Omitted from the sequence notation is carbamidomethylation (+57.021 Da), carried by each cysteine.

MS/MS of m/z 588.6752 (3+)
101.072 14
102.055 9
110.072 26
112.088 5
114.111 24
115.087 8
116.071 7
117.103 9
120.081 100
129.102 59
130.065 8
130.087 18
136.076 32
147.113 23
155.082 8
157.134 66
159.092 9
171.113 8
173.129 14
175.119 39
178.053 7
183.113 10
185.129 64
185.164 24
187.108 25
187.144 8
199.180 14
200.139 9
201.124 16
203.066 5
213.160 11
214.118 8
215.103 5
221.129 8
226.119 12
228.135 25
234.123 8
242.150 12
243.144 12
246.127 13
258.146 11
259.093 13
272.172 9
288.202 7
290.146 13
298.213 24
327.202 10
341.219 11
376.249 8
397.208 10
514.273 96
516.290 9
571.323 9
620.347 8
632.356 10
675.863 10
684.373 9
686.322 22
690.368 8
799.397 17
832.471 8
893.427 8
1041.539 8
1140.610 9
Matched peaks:
ion	m/z
imm. Q	101.072
imm. R-NH3	112.088
a2	157.134
y1	175.119
b2	185.129
b3	298.213
int. VQV	327.202
int. LVQ	341.219
y4	514.273
y11++	620.347
y12-NH3++	675.863
y12++	684.373
y6	686.322
y9	1041.539
y10	1140.610
Peptide call: ALLVQVVNKLGDPQNR
How sure: 99%
Mods: none | Molecular formula: C77H134N24O23 | Precursor mass error: -0.9 ppm | From protein: CCAAT/enhancer-binding protein zeta (CEBPZ, Q03701) | Residues: 382-397 | Protein's organism: Homo sapiens | Measured neutral mass: 1763.004 Da

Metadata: The sample analysed here came from Homo sapiens. Cleavage enzyme: trypsin. The method of fragmentation was HCD.